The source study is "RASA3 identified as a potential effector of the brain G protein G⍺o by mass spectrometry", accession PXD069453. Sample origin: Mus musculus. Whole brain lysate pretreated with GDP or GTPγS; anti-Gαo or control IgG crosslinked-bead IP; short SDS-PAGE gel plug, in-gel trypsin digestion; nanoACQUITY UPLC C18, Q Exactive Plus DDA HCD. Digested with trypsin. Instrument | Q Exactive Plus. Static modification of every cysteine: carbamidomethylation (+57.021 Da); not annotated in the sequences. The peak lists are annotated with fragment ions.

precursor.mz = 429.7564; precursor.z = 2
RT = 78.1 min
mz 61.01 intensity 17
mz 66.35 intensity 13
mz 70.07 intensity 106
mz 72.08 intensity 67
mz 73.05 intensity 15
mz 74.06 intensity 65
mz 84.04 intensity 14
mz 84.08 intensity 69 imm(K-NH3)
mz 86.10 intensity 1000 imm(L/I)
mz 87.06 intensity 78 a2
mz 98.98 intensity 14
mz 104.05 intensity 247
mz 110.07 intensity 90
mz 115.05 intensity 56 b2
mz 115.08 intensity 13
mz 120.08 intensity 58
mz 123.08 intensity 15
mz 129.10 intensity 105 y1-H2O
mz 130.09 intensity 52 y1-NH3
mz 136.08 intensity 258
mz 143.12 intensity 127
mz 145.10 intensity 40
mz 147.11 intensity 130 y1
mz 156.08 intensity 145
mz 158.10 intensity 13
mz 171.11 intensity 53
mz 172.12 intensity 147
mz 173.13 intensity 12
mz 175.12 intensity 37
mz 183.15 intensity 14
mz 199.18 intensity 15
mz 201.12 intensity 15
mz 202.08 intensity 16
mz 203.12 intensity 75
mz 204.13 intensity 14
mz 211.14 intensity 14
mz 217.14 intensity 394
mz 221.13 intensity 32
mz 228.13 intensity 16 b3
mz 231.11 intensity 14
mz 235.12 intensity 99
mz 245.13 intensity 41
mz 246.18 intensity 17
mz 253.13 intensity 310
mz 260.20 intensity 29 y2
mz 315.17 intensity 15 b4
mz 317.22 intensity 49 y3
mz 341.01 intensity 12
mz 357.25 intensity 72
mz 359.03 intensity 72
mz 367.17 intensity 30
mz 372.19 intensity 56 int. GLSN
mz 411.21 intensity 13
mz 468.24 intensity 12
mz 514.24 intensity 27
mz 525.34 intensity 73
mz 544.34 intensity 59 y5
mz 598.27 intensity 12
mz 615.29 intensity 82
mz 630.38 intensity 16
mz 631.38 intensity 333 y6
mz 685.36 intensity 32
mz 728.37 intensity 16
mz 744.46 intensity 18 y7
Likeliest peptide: GGLSNLGIK [99%]
Modifications: none; Chemical formula: C37H67N11O12; Monoisotopic mass: 857.4971 Da; Precursor error: +1.4 ppm; Bonds covered: 6 of 8; Source protein: Trafficking protein particle complex subunit 6B (Trappc6b, Q9D289); Protein's organism: Mus musculus; Residues the ladder does not order: N5-L6